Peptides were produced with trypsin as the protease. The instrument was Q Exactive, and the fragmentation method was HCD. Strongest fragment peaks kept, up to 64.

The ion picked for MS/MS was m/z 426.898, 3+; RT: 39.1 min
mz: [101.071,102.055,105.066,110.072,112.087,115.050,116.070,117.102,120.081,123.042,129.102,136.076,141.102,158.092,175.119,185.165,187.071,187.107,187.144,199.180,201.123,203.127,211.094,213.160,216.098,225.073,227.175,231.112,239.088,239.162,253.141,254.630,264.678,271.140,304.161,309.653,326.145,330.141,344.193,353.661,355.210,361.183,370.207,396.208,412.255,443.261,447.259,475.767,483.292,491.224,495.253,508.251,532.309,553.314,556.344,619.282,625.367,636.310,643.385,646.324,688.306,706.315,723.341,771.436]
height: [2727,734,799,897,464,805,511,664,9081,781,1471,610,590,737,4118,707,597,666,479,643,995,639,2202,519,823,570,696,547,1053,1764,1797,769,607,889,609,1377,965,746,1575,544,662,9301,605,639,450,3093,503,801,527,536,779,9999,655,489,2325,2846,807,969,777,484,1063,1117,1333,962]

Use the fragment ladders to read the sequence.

From precursor m/z 426.898 and charge 3+, the neutral mass comes to 1277.672 Da.

y-ion series, C-terminus onward, starting at 19.018 (water plus a proton):
y1 175.119: +156.101 = R
y2 304.161: +129.042 = E
y3 361.183: +57.022 = G
y4 508.251: +147.068 = F
y5 636.310: +128.059 = Q
y6 723.341: +87.031 = S
Remainder from the last y ion to MH+: 555.34 = a gap, not read here

b ladder from the N-terminus, baseline proton = 1.007:
b 344.193: +343.186 = a gap, not read here
b 443.261: +99.068 = V
b 556.344: +113.083 = L/I
b 771.436: +215.092 = a gap that may be N + T, or Q + S (this step gives no order)

Partial sequence: <343.186>VLSQFGER. Leu and Ile weigh the same, so both are written L.

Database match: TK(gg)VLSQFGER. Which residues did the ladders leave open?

TK(gg) accounts for the 343.186 gap (calc. 343.186).
Peptide mass: 1277.673 Da (calculated).

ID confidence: very strong
Fragment assignments: 101.071 is Imm-Q, 102.055 is Imm-E, 112.087 is Imm-R-NH3, 120.081 is Imm-F, 158.092 is y1-NH3, 175.119 is y1, 185.165 is int VL-CO, 187.071 is int GE, 201.123 is int LS, 213.160 is int VL, 216.098 is int SQ, 254.630 is y4²⁺, 304.161 is y2, 309.653 is y5-H2O²⁺, 344.193 is b2, 353.661 is y6-NH3²⁺, 361.183 is y3, 443.261 is b3, 491.224 is y4-NH3, 508.251 is y4, 556.344 is b4, 619.282 is y5-NH3, 625.367 is b5-H2O, 636.310 is y5, 706.315 is y6-NH3, 723.341 is y6, 771.436 is b6